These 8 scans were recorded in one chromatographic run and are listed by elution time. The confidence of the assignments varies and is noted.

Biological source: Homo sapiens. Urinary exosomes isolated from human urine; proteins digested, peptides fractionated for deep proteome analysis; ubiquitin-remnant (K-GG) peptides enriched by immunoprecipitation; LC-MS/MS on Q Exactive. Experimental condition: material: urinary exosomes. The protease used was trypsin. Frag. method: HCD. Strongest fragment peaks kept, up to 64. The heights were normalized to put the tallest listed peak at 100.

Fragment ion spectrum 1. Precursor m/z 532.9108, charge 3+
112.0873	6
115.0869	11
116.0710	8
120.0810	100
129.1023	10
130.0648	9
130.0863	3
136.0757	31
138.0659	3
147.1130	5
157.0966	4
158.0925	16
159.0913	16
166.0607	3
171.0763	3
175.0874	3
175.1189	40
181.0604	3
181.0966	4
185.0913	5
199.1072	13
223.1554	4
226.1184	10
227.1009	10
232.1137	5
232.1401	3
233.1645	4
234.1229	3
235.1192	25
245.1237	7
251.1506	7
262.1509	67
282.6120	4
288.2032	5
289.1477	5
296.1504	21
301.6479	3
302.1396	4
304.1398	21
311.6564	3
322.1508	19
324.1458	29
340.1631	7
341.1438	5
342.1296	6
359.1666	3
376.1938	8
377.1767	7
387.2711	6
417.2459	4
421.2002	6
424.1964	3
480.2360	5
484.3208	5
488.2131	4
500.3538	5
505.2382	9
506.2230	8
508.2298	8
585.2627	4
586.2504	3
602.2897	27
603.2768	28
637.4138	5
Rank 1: SPHWPQNFPEN[Deamidated]SR
ID confidence: highly likely
Modifications: deamidation on N11
Bond coverage: 9 of 12
Order not shown by the fragments: S1-P2, P5-N7
Ions assigned: R-NH3 immonium 112.0873, F immonium 120.0810, a2 157.0966, y1-NH3 158.0925, W immonium 159.0913, y1 175.1189, b2 185.0913, internal PE-CO 199.1072, internal PQ 226.1184, internal PE 227.1009, internal PH 235.1192, y2-NH3 245.1237, y2 262.1509, internal HW-CO 296.1504, y5²⁺ 302.1396, b3-H2O 304.1398, b3 322.1508, internal HW 324.1458, internal PQN 340.1631, internal PEN[Deamidated] 342.1296, y3-H2O 359.1666, y3 377.1767, internal PHW 421.2002, b7²⁺ 424.1964, a4 480.2360, y4-H2O 488.2131, y4 506.2230, b4 508.2298, y5-H2O 585.2627, y5-NH3 586.2504, y5 603.2768

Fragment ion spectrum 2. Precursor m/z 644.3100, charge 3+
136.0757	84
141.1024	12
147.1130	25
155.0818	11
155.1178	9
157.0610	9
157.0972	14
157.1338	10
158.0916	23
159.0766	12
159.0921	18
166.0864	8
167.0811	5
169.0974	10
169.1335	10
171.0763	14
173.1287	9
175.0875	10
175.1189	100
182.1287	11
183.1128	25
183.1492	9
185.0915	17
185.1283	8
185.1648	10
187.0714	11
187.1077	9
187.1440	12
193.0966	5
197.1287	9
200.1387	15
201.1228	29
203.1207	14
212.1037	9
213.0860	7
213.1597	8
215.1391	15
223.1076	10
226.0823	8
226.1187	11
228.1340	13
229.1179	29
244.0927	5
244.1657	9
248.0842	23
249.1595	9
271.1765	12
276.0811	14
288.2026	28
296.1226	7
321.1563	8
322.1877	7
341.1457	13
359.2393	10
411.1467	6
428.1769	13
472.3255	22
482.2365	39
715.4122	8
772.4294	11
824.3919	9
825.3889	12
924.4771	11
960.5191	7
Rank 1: SPENPMQ[Deamidated]VSSTGNELAIR
ID confidence: highly likely
Alternatives: SPEN[Deamidated]PMQVSSTGNELAIR [less likely]
Modifications: deamidation on Q7
Bond coverage: 8 of 17
Order not shown by the fragments: S1-P2, E3-N4, P5-T11, N13-E14
Ions assigned (top candidate): a2 157.0972, y1-NH3 158.0916, b2-H2O 167.0811, y1 175.1189, b2 185.0915, y2-NH3 271.1765, y2 288.2026, b3-H2O 296.1226, internal PEN 341.1457, y3 359.2393, b4-NH3 411.1467, b4 428.1769, y4 472.3255, y6 715.4122, y7 772.4294

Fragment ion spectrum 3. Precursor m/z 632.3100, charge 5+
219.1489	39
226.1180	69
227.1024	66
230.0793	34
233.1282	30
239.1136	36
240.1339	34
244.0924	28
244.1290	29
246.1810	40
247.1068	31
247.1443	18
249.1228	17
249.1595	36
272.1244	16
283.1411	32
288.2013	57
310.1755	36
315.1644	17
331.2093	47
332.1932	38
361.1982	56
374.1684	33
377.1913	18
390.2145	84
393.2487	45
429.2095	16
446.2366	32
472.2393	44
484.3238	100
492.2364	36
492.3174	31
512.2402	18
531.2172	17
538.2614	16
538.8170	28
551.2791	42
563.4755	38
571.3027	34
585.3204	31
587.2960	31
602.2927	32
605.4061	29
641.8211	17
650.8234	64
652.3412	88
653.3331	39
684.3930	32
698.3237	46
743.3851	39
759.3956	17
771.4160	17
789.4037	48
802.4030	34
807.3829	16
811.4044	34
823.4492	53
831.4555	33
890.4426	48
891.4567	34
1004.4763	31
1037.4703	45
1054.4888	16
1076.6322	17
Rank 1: LSGVQDGHQDISLLYTEPGAGQTHTAASFR via the M+1 peak
ID confidence: about even
Alternatives: LSGVQ[Deamidated]DGHQDISLLYTEPGAGQTHTAASFR [less likely]
Ions assigned (top candidate): b3-H2O 240.1339, y10²⁺ 538.2614, y12²⁺ 602.2927, y13-H2O²⁺ 641.8211, y13²⁺ 650.8234, y6 652.3412, y7 789.4037, y8 890.4426, b10 1037.4703

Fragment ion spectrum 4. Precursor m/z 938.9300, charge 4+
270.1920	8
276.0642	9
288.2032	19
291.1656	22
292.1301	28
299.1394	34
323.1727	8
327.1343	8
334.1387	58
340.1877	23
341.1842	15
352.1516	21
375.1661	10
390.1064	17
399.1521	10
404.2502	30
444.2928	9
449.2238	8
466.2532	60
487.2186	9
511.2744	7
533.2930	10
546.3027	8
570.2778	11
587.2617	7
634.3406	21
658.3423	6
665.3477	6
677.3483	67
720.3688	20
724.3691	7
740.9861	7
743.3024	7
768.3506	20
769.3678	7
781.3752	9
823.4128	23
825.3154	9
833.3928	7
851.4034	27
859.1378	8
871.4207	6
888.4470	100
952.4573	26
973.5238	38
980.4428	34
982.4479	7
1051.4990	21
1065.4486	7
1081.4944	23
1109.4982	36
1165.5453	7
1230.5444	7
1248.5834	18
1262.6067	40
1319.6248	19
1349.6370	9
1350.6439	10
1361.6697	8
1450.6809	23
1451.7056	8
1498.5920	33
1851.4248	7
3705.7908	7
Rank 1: LRFESSMEEC[Carbamidomethyl]GGDLQGSIGTFTSPNYPNPNPHGR via the M+1 peak
ID confidence: highly likely
Modifications: carbamidomethylation on C10
Bond coverage: 15 of 33
Order not shown by the fragments: L1-R2, F3-E4, C10-D13, L14-F21, P27-N28, P29-N30, P31-R34
Ions assigned: b2 270.1920, internal PNY 375.1661, internal C[Carbamidomethyl]GGD 390.1064, y4-NH3 449.2238, y4 466.2532, b4 546.3027, y6 677.3483, b6 720.3688, a7 823.4128, b7-H2O 833.3928, b7 851.4034, y8-NH3 871.4207, y8 888.4470, a8 952.4573, b8 980.4428, y9 1051.4990, a9 1081.4944, b9 1109.4982, y10 1165.5453, y11 1262.6067, y12 1349.6370, y12 M+1 1350.6439, y13 1450.6809, b13 1498.5920

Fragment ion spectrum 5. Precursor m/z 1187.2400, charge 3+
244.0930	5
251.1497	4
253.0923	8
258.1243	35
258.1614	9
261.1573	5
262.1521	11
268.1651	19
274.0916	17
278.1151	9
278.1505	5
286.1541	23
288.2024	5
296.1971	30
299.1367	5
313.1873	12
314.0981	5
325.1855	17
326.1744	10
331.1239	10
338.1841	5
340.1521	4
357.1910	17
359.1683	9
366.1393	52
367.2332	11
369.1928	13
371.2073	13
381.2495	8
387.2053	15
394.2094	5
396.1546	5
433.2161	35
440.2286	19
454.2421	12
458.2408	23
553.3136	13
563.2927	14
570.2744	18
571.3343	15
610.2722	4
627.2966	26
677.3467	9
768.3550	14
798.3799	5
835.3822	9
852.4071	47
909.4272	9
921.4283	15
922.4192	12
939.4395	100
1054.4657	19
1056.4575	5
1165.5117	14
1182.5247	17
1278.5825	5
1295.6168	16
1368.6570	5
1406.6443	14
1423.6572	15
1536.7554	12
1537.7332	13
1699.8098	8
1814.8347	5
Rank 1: ITVWALQLTSQDC[Carbamidomethyl]TQNYLQLQDSPQGHGNSR via the M+1 peak
ID confidence: highly likely
Modifications: carbamidomethylation on C13
Bond coverage: 12 of 30
Order not shown by the fragments: I1-N16, P24-Q25, G28-N29, S30-R31
Ions assigned: internal QD 244.0930, internal WA 258.1243, internal VW-CO 258.1614, y2 262.1521, internal NY 278.1151, internal VW 286.1541, b3-H2O 296.1971, internal ALQ 313.1873, internal SQD 331.1239, internal VWA 357.1910, y3-NH3 359.1683, internal TVW-H2O 369.1928, internal WAL 371.2073, internal TVW 387.2053, y4 433.2161, internal TVWA 458.2408, b5-H2O 553.3136, y5 570.2744, y6-NH3 610.2722, y6 627.2966, y8-NH3 835.3822, y8 852.4071, y9-H2O 921.4283, y9-NH3 922.4192, y9 939.4395, y10 1054.4657, y11 1182.5247, y12-NH3 1278.5825, y12 1295.6168, y13-NH3 1406.6443, y13 1423.6572, y14 1536.7554, y15 1699.8098

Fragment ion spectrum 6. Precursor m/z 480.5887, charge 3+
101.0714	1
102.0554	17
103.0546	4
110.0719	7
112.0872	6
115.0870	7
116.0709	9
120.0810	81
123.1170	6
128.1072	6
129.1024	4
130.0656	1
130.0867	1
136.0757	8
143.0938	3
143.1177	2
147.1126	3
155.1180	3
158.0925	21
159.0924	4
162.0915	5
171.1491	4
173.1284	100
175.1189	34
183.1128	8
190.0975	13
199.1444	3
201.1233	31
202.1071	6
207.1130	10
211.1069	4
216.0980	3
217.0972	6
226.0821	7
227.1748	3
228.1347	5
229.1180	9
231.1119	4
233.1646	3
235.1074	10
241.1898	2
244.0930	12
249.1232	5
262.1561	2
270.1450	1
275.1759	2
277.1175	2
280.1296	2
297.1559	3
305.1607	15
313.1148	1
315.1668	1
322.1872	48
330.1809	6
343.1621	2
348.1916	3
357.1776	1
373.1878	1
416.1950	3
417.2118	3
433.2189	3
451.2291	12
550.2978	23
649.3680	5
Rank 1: SLFSLNEVVEFR
ID confidence: almost certain
Modifications: none
Bond coverage: 7 of 11
Order not shown by the fragments: S1-L2, S4-E7
Ions assigned: E immonium 102.0554, R-NH3 immonium 112.0872, F immonium 120.0810, y1-NH3 158.0925, internal VV-CO 171.1491, a2 173.1284, y1 175.1189, b2-H2O 183.1128, internal VV 199.1444, b2 201.1233, internal FS-CO 207.1130, internal EV-H2O 211.1069, internal NE-CO 216.0980, internal FS-H2O 217.0972, internal NE-H2O 226.0821, internal LN 228.1347, internal EV 229.1180, internal FS 235.1074, internal NE 244.0930, internal EF-CO 249.1232, internal EF 277.1175, internal SLN-H2O 297.1559, y2-NH3 305.1607, internal SLN 315.1668, y2 322.1872, b3-H2O 330.1809, internal NEV 343.1621, b3 348.1916, internal LNE 357.1776, b4-H2O 417.2118, y3-H2O 433.2189, y3 451.2291, y4 550.2978, y5 649.3680

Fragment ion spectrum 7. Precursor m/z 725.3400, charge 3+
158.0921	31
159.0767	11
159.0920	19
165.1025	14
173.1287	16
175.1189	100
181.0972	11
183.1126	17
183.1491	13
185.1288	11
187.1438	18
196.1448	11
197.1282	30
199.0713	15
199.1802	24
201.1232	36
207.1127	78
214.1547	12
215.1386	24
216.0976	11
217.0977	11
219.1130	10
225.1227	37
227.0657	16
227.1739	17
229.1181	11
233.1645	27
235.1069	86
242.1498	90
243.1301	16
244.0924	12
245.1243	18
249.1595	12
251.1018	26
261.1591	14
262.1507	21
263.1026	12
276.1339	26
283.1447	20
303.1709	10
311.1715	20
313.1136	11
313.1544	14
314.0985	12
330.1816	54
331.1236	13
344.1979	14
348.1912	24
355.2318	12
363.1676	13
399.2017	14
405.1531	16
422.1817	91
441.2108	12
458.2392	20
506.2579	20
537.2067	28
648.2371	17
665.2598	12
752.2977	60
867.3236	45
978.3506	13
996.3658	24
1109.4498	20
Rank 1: LQLSFISFQ[Deamidated]LEDSQDC[Carbamidomethyl]SR
ID confidence: highly likely
Modifications: deamidation on Q9 and carbamidomethylation on C16
Bond coverage: 11 of 17
Order not shown by the fragments: L1-Q2, S4-Q9
Ions assigned: y1-NH3 158.0921, internal LS-CO 173.1287, y1 175.1189, internal LS-H2O 183.1126, internal LS 201.1232, internal SF-CO 207.1127, a2 214.1547, internal SQ 216.0976, internal SF-H2O 217.0977, b2-NH3 225.1227, internal FI-CO 233.1645, internal SF 235.1069, b2 242.1498, internal QD 244.0924, y2-NH3 245.1243, internal FI 261.1591, y2 262.1507, internal DSQ-H2O 313.1136, internal LSF-H2O 330.1816, internal DSQ 331.1236, internal LSF 348.1912, b3 355.2318, y3-NH3 405.1531, y3 422.1817, y4 537.2067, y5-NH3 648.2371, y5 665.2598, y6 752.2977, y7 867.3236, y8-H2O 978.3506, y8 996.3658, y9 1109.4498

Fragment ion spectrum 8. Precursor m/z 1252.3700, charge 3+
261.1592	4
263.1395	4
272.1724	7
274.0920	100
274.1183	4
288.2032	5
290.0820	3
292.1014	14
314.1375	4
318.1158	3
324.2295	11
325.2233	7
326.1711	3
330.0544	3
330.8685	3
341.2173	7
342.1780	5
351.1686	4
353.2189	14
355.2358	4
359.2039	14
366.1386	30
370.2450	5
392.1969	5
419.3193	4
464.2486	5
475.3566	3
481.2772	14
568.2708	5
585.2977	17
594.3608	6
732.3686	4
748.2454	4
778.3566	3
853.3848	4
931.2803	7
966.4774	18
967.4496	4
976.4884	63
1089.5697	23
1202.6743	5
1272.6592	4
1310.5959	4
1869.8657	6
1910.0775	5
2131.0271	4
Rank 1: NLLANVDGWPILLGLTGVPAALQLLLLPFFPESPR
ID confidence: about even
Ions assigned: y2 272.1724, internal PES 314.1375, internal PIL 324.2295, b3 341.2173, y3-NH3 342.1780, internal PAAL 353.2189, internal LQL 355.2358, y3 359.2039, internal PFF 392.1969, internal PAALQ 481.2772, y5-NH3 568.2708, y5 585.2977, internal PAALQL 594.3608, y6 732.3686, b9-NH3 966.4774, y8 976.4884, y9 1089.5697, y10 1202.6743